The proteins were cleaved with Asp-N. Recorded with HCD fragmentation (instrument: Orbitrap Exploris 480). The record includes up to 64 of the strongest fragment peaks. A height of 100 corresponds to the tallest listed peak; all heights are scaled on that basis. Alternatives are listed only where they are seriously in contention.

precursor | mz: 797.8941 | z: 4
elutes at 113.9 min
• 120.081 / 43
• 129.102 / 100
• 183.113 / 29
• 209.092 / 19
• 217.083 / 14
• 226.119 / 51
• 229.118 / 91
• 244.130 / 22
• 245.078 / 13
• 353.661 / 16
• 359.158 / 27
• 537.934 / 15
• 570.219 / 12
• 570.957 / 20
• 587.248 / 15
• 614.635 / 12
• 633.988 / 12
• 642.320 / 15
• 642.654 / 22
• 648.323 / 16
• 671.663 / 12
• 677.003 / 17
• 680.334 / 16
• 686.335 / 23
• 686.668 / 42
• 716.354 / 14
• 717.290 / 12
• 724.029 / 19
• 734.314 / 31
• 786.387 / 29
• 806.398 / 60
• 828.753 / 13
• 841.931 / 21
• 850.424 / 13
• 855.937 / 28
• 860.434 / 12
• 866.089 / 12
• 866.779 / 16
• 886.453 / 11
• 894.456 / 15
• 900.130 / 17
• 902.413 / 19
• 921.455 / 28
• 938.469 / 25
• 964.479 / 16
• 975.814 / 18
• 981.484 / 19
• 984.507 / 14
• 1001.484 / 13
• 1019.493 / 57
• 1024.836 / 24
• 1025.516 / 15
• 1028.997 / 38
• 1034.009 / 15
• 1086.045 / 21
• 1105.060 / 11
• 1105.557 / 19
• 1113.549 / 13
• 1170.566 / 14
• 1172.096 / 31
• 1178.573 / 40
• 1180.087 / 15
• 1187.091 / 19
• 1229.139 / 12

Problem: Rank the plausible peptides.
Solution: DKDGNGFISAAELRHVMTNLGEKLTDEEV (prob. 0.99)

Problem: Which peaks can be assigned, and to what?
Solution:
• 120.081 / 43 immonium F
• 129.102 / 100 ?
• 183.113 / 29 ?
• 209.092 / 19 ?
• 217.083 / 14 TD internal
• 226.119 / 51 b(2)-H2O
• 229.118 / 91 y(2)-H2O
• 244.130 / 22 b(2)
• 245.078 / 13 DE internal
• 353.661 / 16 ?
• 359.158 / 27 b(3)
• 537.934 / 15 b(15)+++
• 570.219 / 12 b(6)-NH3
• 570.957 / 20 b(16)+++
• 587.248 / 15 b(6)
• 614.635 / 12 b(17)+++
• 633.988 / 12 ?
• 642.320 / 15 ?
• 642.654 / 22 ?
• 648.323 / 16 b(18)+++
• 671.663 / 12 ?
• 677.003 / 17 ?
• 680.334 / 16 ?
• 686.335 / 23 b(19)+++
• 686.668 / 42 b(19)+++ iso1
• 716.354 / 14 ?
• 717.290 / 12 b(7)-NH3
• 724.029 / 19 b(20)+++
• 734.314 / 31 b(7)
• 786.387 / 29 ?
• 806.398 / 60 b(15)++
• 828.753 / 13 b(23)+++
• 841.931 / 21 ?
• 850.424 / 13 ?
• 855.937 / 28 b(16)++
• 860.434 / 12 ?
• 866.089 / 12 ?
• 866.779 / 16 ?
• 886.453 / 11 ?
• 894.456 / 15 ?
• 900.130 / 17 b(25)+++
• 902.413 / 19 ?
• 921.455 / 28 b(17)++
• 938.469 / 25 b(26)+++
• 964.479 / 16 ?
• 975.814 / 18 ?
• 981.484 / 19 b(27)+++
• 984.507 / 14 ?
• 1001.484 / 13 y(9)-H2O
• 1019.493 / 57 y(9)
• 1024.836 / 24 ?
• 1025.516 / 15 ?
• 1028.997 / 38 b(19)++
• 1034.009 / 15 ?
• 1086.045 / 21 ?
• 1105.060 / 11 b(21)-H2O++
• 1105.557 / 19 b(21)-H2O++ iso1
• 1113.549 / 13 ?
• 1170.566 / 14 ?
• 1172.096 / 31 ?
• 1178.573 / 40 b(22)++
• 1180.087 / 15 ?
• 1187.091 / 19 ?
• 1229.139 / 12 ?

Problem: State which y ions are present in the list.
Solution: y9.

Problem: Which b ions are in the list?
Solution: b2, b3, b6, b7, b15, b16, b17, b18, b19, b20, b22, b23, b25, b26 and b27.